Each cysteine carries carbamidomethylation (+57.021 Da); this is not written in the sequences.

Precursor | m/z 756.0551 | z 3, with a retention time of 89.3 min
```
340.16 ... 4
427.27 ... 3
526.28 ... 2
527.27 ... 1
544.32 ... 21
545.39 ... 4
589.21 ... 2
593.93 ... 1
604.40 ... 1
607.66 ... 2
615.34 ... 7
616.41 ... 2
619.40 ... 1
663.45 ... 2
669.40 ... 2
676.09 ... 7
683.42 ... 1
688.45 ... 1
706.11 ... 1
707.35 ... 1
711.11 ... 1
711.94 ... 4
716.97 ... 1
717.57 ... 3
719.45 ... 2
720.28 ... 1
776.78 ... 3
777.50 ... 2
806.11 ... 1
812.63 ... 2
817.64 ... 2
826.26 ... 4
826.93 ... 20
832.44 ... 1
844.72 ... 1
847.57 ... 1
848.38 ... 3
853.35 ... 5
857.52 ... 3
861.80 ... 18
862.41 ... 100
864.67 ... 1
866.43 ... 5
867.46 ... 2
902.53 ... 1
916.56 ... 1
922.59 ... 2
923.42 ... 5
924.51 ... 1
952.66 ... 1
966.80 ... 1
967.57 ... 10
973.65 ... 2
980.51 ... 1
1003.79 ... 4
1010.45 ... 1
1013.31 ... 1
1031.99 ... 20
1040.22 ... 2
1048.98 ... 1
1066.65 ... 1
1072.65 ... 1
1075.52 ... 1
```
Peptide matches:
* LHGESQDVGSKVISDVAPLESV, 99%
Chemical formula: C97H160N26O36; Precursor error: -2.4 ppm; Intensity explained: 58%; Protein match: Small ribosomal subunit protein eS1A (rps101, Q09781); Position in protein: 231-252; Precursor neutral mass: 2265.143 Da
Ion assignments: y5 at 544.32, y6 at 615.34, b8 at 866.43, b9 at 923.42, b13^2 at 676.09, b17^2 at 862.41, b20^2 at 1031.99, y5-18 at 526.28, y13-18^2 at 663.45, b8-18 at 848.38, y5 isotope at 545.39, y6 isotope at 616.41, b8 isotope at 867.46, b9 isotope at 924.51

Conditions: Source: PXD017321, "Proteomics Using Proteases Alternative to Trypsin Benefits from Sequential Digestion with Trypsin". The material is from Schizosaccharomyces pombe OY26. Experimental condition: strain: oy26; material: whole cell lysate; extract: in-gel digest with GluC. The peptides result from digestion with Glu-C. Precursors were fragmented using CID; instrument: LTQ Orbitrap Elite. Fragment masses are of low resolution, good to about 0.5 m/z.